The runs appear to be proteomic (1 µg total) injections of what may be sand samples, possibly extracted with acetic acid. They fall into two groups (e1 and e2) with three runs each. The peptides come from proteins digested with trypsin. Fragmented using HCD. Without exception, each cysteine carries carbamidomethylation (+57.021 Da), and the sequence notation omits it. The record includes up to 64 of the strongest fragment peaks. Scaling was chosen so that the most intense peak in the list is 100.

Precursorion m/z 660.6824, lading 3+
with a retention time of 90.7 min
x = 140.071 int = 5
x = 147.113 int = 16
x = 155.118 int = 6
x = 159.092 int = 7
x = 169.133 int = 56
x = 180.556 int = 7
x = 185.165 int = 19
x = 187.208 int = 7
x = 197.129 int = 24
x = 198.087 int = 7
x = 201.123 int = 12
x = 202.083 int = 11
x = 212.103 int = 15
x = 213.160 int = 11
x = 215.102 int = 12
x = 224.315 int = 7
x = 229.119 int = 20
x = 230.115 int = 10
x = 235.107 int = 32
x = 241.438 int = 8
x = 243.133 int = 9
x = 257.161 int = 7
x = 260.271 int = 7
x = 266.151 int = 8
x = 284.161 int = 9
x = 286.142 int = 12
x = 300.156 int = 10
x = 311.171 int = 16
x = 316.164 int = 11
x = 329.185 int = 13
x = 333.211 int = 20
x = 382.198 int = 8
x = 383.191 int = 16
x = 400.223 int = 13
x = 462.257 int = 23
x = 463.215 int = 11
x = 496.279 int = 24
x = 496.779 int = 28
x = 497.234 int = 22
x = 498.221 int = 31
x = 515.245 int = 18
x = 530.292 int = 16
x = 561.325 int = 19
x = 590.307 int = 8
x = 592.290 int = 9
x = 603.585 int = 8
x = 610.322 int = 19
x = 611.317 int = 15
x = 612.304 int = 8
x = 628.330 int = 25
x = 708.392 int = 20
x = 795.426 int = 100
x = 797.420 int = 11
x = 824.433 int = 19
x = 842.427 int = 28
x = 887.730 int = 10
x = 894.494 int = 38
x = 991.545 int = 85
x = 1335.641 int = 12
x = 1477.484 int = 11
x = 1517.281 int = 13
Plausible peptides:
#1 QTVADLVDFPVSFVESVK	99%
PTMs: none
Molecular formula: C91H142N20O29
Theoretical neutral mass: 1979.0252 Da
Precursor error: +0.1 ppm
Matched intensity: 76%
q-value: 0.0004
Observed mass: 1979.025 Da
Peptide ends: one end was not made by the enzyme
Interpreted peaks:
x = 140.071 int = 5 assignment = ?
x = 147.113 int = 16 assignment = y1
x = 155.118 int = 6 assignment = ?
x = 159.092 int = 7 assignment = ?
x = 169.133 int = 56 assignment = int PV-CO
x = 180.556 int = 7 assignment = ?
x = 185.165 int = 19 assignment = int LV-CO
x = 187.208 int = 7 assignment = ?
x = 197.129 int = 24 assignment = int PV
x = 198.087 int = 7 assignment = ?
x = 201.123 int = 12 assignment = int TV
x = 202.083 int = 11 assignment = ?
x = 212.103 int = 15 assignment = b2-H2O
x = 213.160 int = 11 assignment = int LV
x = 215.102 int = 12 assignment = int VD
x = 224.315 int = 7 assignment = ?
x = 229.119 int = 20 assignment = int DL
x = 230.115 int = 10 assignment = b2
x = 235.107 int = 32 assignment = int SF
x = 241.438 int = 8 assignment = ?
x = 243.133 int = 9 assignment = ?
x = 257.161 int = 7 assignment = ?
x = 260.271 int = 7 assignment = ?
x = 266.151 int = 8 assignment = int PVS-H2O
x = 284.161 int = 9 assignment = int PVS
x = 286.142 int = 12 assignment = int VAD
x = 300.156 int = 10 assignment = int ADL
x = 311.171 int = 16 assignment = b3-H2O
x = 316.164 int = 11 assignment = ?
x = 329.185 int = 13 assignment = b3
x = 333.211 int = 20 assignment = y3
x = 382.198 int = 8 assignment = ?
x = 383.191 int = 16 assignment = b4-NH3
x = 400.223 int = 13 assignment = b4
x = 462.257 int = 23 assignment = y4
x = 463.215 int = 11 assignment = ?
x = 496.279 int = 24 assignment = y9²⁺
x = 496.779 int = 28 assignment = y9²⁺ M+1
x = 497.234 int = 22 assignment = b5-H2O
x = 498.221 int = 31 assignment = b5-NH3
x = 515.245 int = 18 assignment = b5
x = 530.292 int = 16 assignment = ?
x = 561.325 int = 19 assignment = y5
x = 590.307 int = 8 assignment = ?
x = 592.290 int = 9 assignment = ?
x = 603.585 int = 8 assignment = ?
x = 610.322 int = 19 assignment = b6-H2O
x = 611.317 int = 15 assignment = ?
x = 612.304 int = 8 assignment = ?
x = 628.330 int = 25 assignment = b6
x = 708.392 int = 20 assignment = y6
x = 795.426 int = 100 assignment = y7
x = 797.420 int = 11 assignment = ?
x = 824.433 int = 19 assignment = ?
x = 842.427 int = 28 assignment = b8
x = 887.730 int = 10 assignment = ?
x = 894.494 int = 38 assignment = y8
x = 991.545 int = 85 assignment = y9
x = 1335.641 int = 12 assignment = ?
x = 1477.484 int = 11 assignment = ?
x = 1517.281 int = 13 assignment = ?